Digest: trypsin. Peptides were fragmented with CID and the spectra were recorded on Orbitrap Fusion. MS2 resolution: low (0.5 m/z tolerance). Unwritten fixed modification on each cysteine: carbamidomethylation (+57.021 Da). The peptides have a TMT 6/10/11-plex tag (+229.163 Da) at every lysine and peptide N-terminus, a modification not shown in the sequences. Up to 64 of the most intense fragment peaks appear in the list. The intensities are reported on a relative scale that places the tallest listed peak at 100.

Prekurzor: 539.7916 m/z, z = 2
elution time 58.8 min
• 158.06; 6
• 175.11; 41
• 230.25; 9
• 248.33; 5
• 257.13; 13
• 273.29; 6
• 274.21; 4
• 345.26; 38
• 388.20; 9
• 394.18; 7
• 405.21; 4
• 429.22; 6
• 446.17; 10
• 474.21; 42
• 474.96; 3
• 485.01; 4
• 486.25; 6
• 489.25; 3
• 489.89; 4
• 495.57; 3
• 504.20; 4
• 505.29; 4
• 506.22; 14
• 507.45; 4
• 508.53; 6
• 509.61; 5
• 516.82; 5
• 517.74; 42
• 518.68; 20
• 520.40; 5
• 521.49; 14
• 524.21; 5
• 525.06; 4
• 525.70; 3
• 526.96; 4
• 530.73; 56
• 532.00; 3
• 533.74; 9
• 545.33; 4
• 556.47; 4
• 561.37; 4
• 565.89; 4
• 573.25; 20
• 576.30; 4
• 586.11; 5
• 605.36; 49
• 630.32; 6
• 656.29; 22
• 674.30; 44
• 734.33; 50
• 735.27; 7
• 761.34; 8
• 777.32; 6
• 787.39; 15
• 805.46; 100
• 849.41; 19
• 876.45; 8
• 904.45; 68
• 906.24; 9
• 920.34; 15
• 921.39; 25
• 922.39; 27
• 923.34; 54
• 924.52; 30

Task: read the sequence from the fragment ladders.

A neutral mass of 1077.569 Da follows from the precursor at m/z 539.7916 with charge 2+.

We read the y series from the C-terminus, starting from water plus a proton (19.018):
y1 175.11: +156.09 = R
y2 274.21: +99.10 = V
y3 405.21: +131.00 = M
y4 506.22: +101.01 = T
y5 605.36: +99.14 = V
y6 734.33: +128.97 = E
MH+ minus the last y ion: 344.25 = D with the terminal +229.16

The b series is read from the N-terminus and starts from a proton (1.007):
b1 345.26: +344.25 = D with the terminal +229.16
b2 474.21: +128.95 = E
b3 573.25: +99.04 = V
b4 674.30: +101.05 = T
b5 805.46: +131.16 = M
b6 904.45: +98.99 = V
MH+ - H2O - last b ion: 156.12 = R

matched_peptide = DEVTMVR; calculated_mass = 1077.569 Da.

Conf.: very strong, 99%
Interpreted peaks:
mz,ion
158.06,y1-NH3
175.11,y1
257.13,y2-NH3
274.21,y2
345.26,b1
388.20,y3-NH3
405.21,y3
446.17,a2
474.21,b2
489.25,y4-NH3
506.22,y4
530.73,parent-H2O²⁺
545.33,a3
573.25,b3
605.36,y5
656.29,b4-H2O
674.30,b4
734.33,y6
735.27,y6 M+1
787.39,b5-H2O
805.46,b5
876.45,a6
904.45,b6